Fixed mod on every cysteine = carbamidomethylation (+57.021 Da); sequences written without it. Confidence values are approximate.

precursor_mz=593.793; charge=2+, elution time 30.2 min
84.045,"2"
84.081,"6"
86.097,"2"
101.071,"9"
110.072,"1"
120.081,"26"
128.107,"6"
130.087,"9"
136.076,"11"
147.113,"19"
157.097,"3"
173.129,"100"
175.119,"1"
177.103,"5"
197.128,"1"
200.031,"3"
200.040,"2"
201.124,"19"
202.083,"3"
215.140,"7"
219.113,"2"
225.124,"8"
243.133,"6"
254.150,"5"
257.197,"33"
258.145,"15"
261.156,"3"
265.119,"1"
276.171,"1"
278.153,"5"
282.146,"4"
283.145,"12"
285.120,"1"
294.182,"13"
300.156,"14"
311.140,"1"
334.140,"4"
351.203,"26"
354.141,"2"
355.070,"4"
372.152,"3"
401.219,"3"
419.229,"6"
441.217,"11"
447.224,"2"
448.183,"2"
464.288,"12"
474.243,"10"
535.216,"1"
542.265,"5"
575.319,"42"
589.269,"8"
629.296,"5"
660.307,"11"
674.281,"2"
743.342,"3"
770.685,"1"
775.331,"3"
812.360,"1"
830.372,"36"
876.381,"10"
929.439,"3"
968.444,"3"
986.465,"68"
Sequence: TVGVSNSTYMK (99%)
Chemical formula: C50H83N13O18S
Theoretical neutral mass: 1185.5700 Da
Order not shown by the fragments: T1-V2
Peak assignments: y1 at 147.113, y2 at 278.153, y3 at 441.217, y4 at 542.265, y5 at 629.296, y6 at 743.342, y7 at 830.372, y8 at 929.439, y9 at 986.465, b2 at 201.124, b3 at 258.145, y1-NH3 at 130.087, y7-H2O at 812.360, y9-H2O at 968.444, a2 at 173.129, internal-VG at 157.097, internal-SN at 202.083, internal-TY at 265.119, immonium K-NH3 at 84.081, immonium Y at 136.076

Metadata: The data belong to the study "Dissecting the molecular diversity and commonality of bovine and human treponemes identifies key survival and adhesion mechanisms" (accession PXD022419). Conditions of this sample: organism: Treponema phagedenis; material: cell pellet. Enzyme: trypsin. The instrument used was Q Exactive.